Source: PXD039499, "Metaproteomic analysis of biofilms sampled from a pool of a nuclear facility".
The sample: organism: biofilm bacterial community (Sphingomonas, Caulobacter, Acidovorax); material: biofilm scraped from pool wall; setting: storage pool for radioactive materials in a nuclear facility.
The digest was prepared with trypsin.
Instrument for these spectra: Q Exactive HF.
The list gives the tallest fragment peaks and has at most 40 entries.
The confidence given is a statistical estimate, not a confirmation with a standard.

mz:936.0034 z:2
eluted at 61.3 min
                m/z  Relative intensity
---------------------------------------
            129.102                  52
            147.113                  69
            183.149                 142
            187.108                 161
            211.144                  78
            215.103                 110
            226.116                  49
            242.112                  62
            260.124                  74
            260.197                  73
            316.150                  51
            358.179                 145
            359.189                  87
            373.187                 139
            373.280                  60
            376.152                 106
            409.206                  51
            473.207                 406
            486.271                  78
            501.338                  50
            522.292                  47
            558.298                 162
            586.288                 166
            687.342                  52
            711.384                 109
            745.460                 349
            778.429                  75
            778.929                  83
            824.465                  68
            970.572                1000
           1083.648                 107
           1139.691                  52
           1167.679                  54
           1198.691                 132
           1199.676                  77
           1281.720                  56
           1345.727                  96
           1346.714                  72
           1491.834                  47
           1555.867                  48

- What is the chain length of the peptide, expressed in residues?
  Residue count: 16.

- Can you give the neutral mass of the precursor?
  1869.992 Da [(m/z − 1.00728) × 2].

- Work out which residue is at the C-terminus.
  It is lysine (K).

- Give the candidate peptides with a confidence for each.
  DVTPLM(ox)DIPQPFQILK
Certainty: 99%

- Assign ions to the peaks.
  129.10 y1-H2O
147.11 y1
183.15 int. PL-CO
187.11 a2
211.14 int. PL
215.10 b2
226.12 int. PQ
260.20 y2
316.15 b3
358.18 int. PLM(ox)
373.19 int. QPF
373.28 y3
376.15 int. LM(ox)D
473.21 int. PLM(ox)D
486.27 int. PFQI
501.34 y4
586.29 int. PLM(ox)DI
711.38 int. PQPFQI
745.46 y6
778.43 y13++
778.93 y13++ isotope
970.57 y8
1083.65 y9
1198.69 y10
1281.72 y11-CH4SO
1345.73 y11
1555.87 y13

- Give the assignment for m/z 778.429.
  It is y13++ at m/z 778.429: the last 13 residues (PLMDIPQPFQILK), charge 2+.